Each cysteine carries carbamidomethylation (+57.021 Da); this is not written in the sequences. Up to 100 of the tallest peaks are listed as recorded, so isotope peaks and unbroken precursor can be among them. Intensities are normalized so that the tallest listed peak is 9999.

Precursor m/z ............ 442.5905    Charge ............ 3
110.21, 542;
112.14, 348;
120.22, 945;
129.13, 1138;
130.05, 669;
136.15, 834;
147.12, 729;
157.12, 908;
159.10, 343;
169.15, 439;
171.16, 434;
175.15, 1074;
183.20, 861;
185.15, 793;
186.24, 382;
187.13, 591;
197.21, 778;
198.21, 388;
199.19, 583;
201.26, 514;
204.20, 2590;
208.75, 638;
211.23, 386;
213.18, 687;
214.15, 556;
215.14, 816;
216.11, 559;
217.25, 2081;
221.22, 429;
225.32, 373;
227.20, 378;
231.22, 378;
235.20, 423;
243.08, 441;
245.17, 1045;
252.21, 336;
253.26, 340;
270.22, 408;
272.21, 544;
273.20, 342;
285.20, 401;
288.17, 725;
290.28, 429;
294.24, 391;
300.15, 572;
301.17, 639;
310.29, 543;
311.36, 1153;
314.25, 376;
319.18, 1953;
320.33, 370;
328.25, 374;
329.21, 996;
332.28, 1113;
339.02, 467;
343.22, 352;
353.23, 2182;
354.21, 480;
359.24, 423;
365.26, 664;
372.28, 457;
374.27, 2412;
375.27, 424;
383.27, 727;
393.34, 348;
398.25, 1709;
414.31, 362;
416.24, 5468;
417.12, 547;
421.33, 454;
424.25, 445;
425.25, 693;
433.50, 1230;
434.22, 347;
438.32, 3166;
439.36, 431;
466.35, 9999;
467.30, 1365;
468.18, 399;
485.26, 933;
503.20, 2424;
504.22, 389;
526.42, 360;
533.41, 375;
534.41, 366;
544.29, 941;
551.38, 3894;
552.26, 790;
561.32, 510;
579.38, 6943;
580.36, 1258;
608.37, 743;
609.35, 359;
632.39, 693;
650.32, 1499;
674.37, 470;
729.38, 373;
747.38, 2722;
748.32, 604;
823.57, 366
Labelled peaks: 120.22 is Imm-F; 129.13 is a1 or y1-H2O; 147.12 is y1; 204.20 is y2; 319.18 is y3; 353.23 is b3; 354.21 is b3 M+1; 374.27 is y7++; 398.25 is y4-H2O; 416.24 is y4; 417.12 is y4 M+1; 438.32 is a4; 466.35 is b4; 467.30 is b4 M+1; 485.26 is y5-H2O; 503.20 is y5; 551.38 is a5; 579.38 is b5; 580.36 is b5 M+1; 650.32 is y6; 747.38 is y7; 748.32 is y7 M+1; 823.57 is b7
Sequence: RPVLLPFSPN(deam)GK (99%)
Modifications: deamidation on N10
Formula: C62H100N16O16
Monoisotopic mass: 1324.7503 Da
Precursor mass error: -0.5 ppm
Cleavages seen: 9 of 11
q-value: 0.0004
Order not fixed by the main ion series: R1-V3

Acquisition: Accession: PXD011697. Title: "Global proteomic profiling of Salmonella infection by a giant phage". Sample organism: Salmonella phage SPN3US. Experimental condition: material: cells; medium: M9CA medium with glucose. Cleavage enzyme: trypsin. Instrument of acquisition: Orbitrap Fusion Lumos. MS2 resolution: low (0.5 m/z tolerance).